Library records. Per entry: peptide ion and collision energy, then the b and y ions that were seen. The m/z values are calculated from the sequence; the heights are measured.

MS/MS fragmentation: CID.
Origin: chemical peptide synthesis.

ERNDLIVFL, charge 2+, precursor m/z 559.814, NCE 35
258.11; 1 "b4 2+"
279.17; 64 "y2"
286.15; 1 "b2"
314.66; 1 "b5 2+"
371.20; 1 "b6 2+"
378.24; 18 "y3"
400.19; 1 "b3"
420.73; 10 "b7 2+"
491.32; 4 "y4"
494.27; 82 "b8 2+"
515.22; 1 "b4"
604.41; 1 "y5"
628.30; 6 "b5"
719.43; 1 "y6"
741.39; 44 "b6"
833.48; 1 "y7"
840.46; 100 "b7"
987.53; 10 "b8"

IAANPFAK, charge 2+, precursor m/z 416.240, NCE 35
147.11; 1 "y1"
185.13; 33 "b2"
218.15; 1 "y2"
256.17; 4 "b3"
324.18; 1 "y6 2+"
359.70; 1 "y7 2+"
365.22; 1 "y3"
370.21; 5 "b4"
462.27; 9 "y4"
467.26; 1 "b5"
576.31; 10 "y5"
614.33; 1 "b6"
647.35; 100 "y6"
685.37; 2 "b7"
718.39; 24 "y7"

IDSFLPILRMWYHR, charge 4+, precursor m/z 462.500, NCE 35
159.09; 1 "y3 3+"
175.12; 1 "y1"
221.11; 1 "y4 3+"
229.12; 17 "b2"
238.12; 1 "y3 2+"
312.18; 1 "y2"
316.15; 3 "b3"
331.16; 1 "y4 2+"
354.52; 1 "y7 3+"
396.68; 3 "y5 2+"
424.57; 84 "y9 3+"
462.26; 1 "y10 3+"
463.22; 1 "b4"
474.73; 3 "y6 2+"
475.24; 3 "y3"
511.28; 6 "y11 3+"
528.32; 1 "b9 2+"
531.28; 14 "y7 2+"
558.29; 4 "b13 3+"
576.30; 4 "b5"
578.64; 23 "y13 3+"
587.82; 13 "y8 2+"
636.35; 100 "y9 2+"
661.32; 1 "y4"
673.36; 1 "b6"
686.88; 1 "b11 2+"
692.89; 17 "y10 2+"
766.42; 4 "y11 2+"
768.41; 1 "b12 2+"
786.44; 1 "b7"
792.36; 1 "y5"
1174.63; 1 "y8"

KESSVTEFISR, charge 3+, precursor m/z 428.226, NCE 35
129.58; 5 "b2 2+"
173.09; 1 "b3 2+"
175.12; 10 "y1"
188.12; 5 "y3 2+"
216.61; 2 "b4 2+"
258.14; 2 "b2"
262.15; 100 "y2"
266.14; 3 "b5 2+"
316.67; 32 "b6 2+"
326.18; 21 "y5 2+"
345.18; 2 "b3"
375.24; 82 "y3"
376.70; 47 "y6 2+"
381.19; 36 "b7 2+"
426.23; 1 "y7 2+"
432.21; 3 "b4"
454.72; 44 "b8 2+"
511.26; 41 "b9 2+"
513.27; 3 "y9 2+"
522.30; 84 "y4"
531.28; 41 "b5"
554.78; 16 "b10 2+"
632.33; 19 "b6"
651.35; 22 "y5"
752.39; 4 "y6"
761.37; 30 "b7"
851.46; 1 "y7"
908.44; 4 "b8"

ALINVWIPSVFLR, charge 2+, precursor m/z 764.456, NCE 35
288.20; 1 "y2"
298.21; 3 "b3"
412.26; 2 "b4"
435.27; 11 "y3"
509.30; 1 "y8 2+"
511.32; 27 "b5"
534.34; 2 "y4"
615.85; 5 "y10 2+"
672.40; 11 "y11 2+"
697.40; 25 "b6"
718.42; 100 "y6"
810.49; 54 "b7"
831.51; 40 "y7"
907.54; 3 "b8"
994.57; 1 "b9"
1017.59; 99 "y8"
1093.64; 4 "b10"
1116.66; 7 "y9"
1230.70; 14 "y10"
1240.71; 2 "b11"
1343.78; 1 "y11"
1353.79; 5 "b12"